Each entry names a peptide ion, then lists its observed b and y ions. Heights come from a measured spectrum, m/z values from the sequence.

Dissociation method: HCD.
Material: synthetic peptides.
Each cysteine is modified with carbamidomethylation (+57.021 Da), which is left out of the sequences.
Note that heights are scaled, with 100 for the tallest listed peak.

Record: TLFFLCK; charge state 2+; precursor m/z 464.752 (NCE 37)
147.113 12 y1
215.139 25 b2
307.143 100 y2
362.207 1 b3
420.228 36 y3
567.296 22 y4
714.364 22 y5
827.448 1 y6

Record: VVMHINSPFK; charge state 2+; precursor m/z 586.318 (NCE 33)
147.113 100 y1
199.144 18 b2
294.181 7 y2
391.234 13 y3
421.730 38 y7^2
467.243 8 b4
478.266 6 y4
487.250 24 y8^2
536.784 11 y9^2
592.309 16 y5
705.393 30 y6
781.403 61 b7
842.452 23 y7
973.492 34 y8

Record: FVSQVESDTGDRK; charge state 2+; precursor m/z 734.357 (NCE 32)
147.113 3 y1
247.144 55 b2
303.214 22 y2
334.176 9 b3
389.688 2 y7^2
454.209 2 y8^2
462.235 17 b4
475.262 8 y4
503.744 7 y9^2
561.303 9 b5
567.773 5 y10^2
576.310 40 y5
611.289 53 y11^2
660.823 9 y12^2
690.346 2 b6
691.337 11 y6
778.369 51 y7
907.412 100 y8
1006.480 72 y9
1134.539 14 y10
1165.501 2 b11
1221.571 89 y11
1320.639 2 y12
1321.602 2 b12

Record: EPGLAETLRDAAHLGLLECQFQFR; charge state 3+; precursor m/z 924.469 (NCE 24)
175.119 19 y1
227.103 3 b2
284.124 3 b3
322.187 20 y2
397.208 7 b4
450.246 18 y3
468.245 8 b5
564.269 3 y8^2
597.314 17 y4
612.815 6 b12^2
681.344 79 b13^2
705.864 17 y11^2
725.373 15 y5
737.886 94 b14^2
766.397 56 b15^2
774.393 33 y12^2
811.420 3 b8
822.939 88 b16^2
845.430 25 y14^2
879.481 75 b17^2
885.404 63 y6
902.944 8 y15^2
944.002 42 b18^2
980.994 4 y16^2
1014.446 82 y7
1024.017 7 b19^2
1037.536 3 y17^2
1082.548 12 b10
1088.047 12 b20^2
1088.060 12 y18^2
1127.530 64 y8
1152.581 20 y19^2
1153.585 22 b11
1161.581 11 b21^2
1188.100 33 y20^2
1224.622 25 b12
1225.610 22 b22^2
1240.614 22 y9
1244.642 3 y21^2
1273.153 15 y22^2
1297.636 100 y10
1299.145 7 b23^2
1321.679 3 y23^2
1361.681 10 b13
1410.720 29 y11

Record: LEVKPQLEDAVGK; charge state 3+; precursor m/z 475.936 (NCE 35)
147.113 46 y1
152.105 4 y3^2
204.134 69 y2
243.134 51 b2
303.203 17 y3
342.202 4 b3
374.240 16 y4
478.756 84 y9^2
489.267 22 y5
542.803 44 y10^2
562.303 4 b10^2
592.338 18 y11^2
618.309 20 y6
656.859 16 y12^2
695.409 8 b6
731.393 27 y7
859.452 7 y8
956.505 100 y9
1084.600 4 y10

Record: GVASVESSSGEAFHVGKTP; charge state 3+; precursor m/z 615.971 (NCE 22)
116.071 6 y1
157.097 26 b2
217.118 5 y2
228.134 21 b3
315.166 16 b4
319.685 1 y6^2
345.213 1 y3
393.219 1 y7^2
402.235 4 y4
414.235 13 b5
428.737 2 y8^2
493.259 1 y9^2
501.303 2 y5
521.769 7 y10^2
543.277 6 b6
565.285 10 y11^2
608.801 19 y12^2
630.309 3 b7
638.362 2 y6
652.318 40 y13^2
673.305 1 b14^2
716.839 100 y14^2
717.341 68 b8
766.373 35 y15^2
785.430 1 y7
804.373 1 b9
809.889 50 y16^2
815.397 1 b17^2
845.408 58 y17^2
856.468 1 y8
865.921 4 b18^2
985.510 1 y9
1042.532 1 y10
1129.564 1 y11
1216.596 1 y12
1303.628 1 y13

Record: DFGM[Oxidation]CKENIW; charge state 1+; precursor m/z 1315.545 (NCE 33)
205.097 5 y1
263.103 23 b2
318.181 5 y2
320.124 100 b3
467.159 77 b4
627.190 33 b5
689.362 24 y5
755.285 16 b6
884.328 48 b7
998.371 33 b8
1111.455 12 b9

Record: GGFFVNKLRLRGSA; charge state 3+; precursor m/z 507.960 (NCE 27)
115.050 3 b2
177.087 4 y2
262.119 11 b3
386.743 2 y7^2
409.187 3 b4
450.791 3 y8^2
503.294 1 y5
507.812 40 y9^2
557.346 63 y10^2
630.880 100 y11^2
659.395 1 y6
704.415 18 y12^2
732.925 1 y13^2

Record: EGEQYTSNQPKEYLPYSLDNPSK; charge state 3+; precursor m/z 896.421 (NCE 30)
147.113 4 y1
187.071 12 b2
234.145 4 y2
316.114 9 b3
331.198 33 y3
337.179 3 y6^2
444.173 6 b4
445.241 25 y4
510.753 37 y9^2
560.267 10 y5
607.236 5 b5
673.352 6 y6
696.307 3 b12^2
760.384 32 y7
825.922 15 y14^2
923.447 14 y8
990.489 15 y17^2
1020.500 100 y9
1037.417 3 b9
1041.013 38 y18^2
1122.545 28 y19^2
1133.584 12 y10
1186.574 8 y20^2
1296.647 10 y11
1425.690 5 y12
1650.837 10 y14
1667.755 3 b14

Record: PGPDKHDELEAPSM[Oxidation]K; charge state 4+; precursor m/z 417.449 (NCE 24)
147.113 8 y1
155.081 3 b2
239.620 71 y4^2
275.139 9 y5^2
294.148 4 y2
330.494 5 b9^3
367.161 8 b4
373.509 23 b10^3
374.175 7 b7^2
381.180 16 y3
397.188 30 b11^3
438.696 11 b8^2
478.233 99 y4
495.238 32 b9^2
523.912 2 y14^3
549.270 14 y5
559.759 100 b10^2
595.278 50 b11^2
678.313 2 y6